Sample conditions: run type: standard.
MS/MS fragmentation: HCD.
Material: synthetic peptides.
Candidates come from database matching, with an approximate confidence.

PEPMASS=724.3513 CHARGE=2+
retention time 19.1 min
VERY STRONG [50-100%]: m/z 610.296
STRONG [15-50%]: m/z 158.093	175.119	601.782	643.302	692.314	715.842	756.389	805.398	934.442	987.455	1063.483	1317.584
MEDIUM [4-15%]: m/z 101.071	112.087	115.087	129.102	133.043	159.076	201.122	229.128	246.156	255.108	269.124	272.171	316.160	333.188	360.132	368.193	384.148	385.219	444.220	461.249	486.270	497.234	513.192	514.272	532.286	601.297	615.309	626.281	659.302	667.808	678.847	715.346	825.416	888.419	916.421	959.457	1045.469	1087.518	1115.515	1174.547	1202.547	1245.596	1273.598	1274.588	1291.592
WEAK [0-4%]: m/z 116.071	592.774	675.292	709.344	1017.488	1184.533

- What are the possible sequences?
  IDREEIC[+57.0215]AQSAR [almost certain, 99%]

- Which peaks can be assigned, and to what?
  imm(Q) 101.071, imm(R-NH3) 112.087, imm(C(cam)) 133.043, y1-NH3 158.093, int. SA 159.076, y1 175.119, a2 201.122, y2-NH3 229.128, y2 246.156, y3-NH3 316.160, y3 333.188, int. C[+57.0215]AQ 360.132, b3-NH3 368.193, b3 385.219, y4-NH3 444.220, y4 461.249, b4-NH3 497.234, y5 532.286, b10-H2O^2+ 592.774, y10-H2O^2+ 601.297, b10^2+ 601.782, y10^2+ 610.296, a5 615.309, b5-NH3 626.281, b5 643.302, y11-NH3^2+ 659.302, y11^2+ 667.808, y6-NH3 675.292, y6 692.314, precursor-H2O^2+ 715.346, precursor-NH3^2+ 715.842, b6 756.389, y7 805.398, a7 888.419, b7 916.421, y8 934.442, a8 959.457, b8 987.455, y9-H2O 1045.469, y9 1063.483, a9 1087.518, b9 1115.515, a10 1174.547, b10-H2O 1184.533, b10 1202.547, y11-NH3 1317.584

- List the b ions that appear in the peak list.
  b3, b5, b6, b7, b8, b9 and b10.

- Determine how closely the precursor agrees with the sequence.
  Expected m/z 724.3515; deviation -0.3 ppm.

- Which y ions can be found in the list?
  y1, y2, y3, y4, y5, y6, y7, y8, y9, y10 and y11.